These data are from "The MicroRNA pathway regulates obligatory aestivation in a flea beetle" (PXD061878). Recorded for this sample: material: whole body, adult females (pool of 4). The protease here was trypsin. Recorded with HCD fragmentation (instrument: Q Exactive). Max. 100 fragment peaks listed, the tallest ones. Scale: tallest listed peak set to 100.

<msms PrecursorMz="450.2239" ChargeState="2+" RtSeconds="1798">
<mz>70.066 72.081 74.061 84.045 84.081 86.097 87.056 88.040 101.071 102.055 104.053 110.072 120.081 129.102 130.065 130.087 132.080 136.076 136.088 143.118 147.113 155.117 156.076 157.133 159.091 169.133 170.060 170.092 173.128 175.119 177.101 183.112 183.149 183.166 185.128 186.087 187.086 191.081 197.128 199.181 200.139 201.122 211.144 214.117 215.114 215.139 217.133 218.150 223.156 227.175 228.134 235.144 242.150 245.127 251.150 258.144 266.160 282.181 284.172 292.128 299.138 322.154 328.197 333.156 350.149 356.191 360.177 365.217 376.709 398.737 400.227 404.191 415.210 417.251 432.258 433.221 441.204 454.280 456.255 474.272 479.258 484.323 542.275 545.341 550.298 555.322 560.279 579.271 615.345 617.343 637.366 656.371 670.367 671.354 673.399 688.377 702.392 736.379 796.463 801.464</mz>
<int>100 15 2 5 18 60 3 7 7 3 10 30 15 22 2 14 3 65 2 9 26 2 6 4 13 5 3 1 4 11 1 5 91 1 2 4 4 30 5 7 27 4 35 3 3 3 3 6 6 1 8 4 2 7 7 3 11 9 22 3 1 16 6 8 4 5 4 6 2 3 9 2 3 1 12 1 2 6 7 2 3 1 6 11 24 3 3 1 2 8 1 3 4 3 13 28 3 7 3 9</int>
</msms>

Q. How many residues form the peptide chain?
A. 7 residues in total.

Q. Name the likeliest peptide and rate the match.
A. YWANFAK
Reliability: 99%
Could also be: none found

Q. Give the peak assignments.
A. 147.113 -> y(1) | 218.150 -> y(2) | 365.217 -> y(3) | 479.258 -> y(4) | 550.298 -> y(5) | 736.379 -> y(6) | 350.149 -> b(2) | 129.102 -> y(1)-H2O | 130.087 -> y(1)-NH3 | 200.139 -> y(2)-H2O | 201.122 -> y(2)-NH3 | 360.177 -> y(6)-NH3 2+ | 322.154 -> a(2) | 333.156 -> int(ANF) | 404.191 -> int(ANFA) | 84.081 -> Imm-K-NH3 | 87.056 -> Imm-N | 120.081 -> Imm-F | 136.076 -> Imm-Y | 159.091 -> Imm-W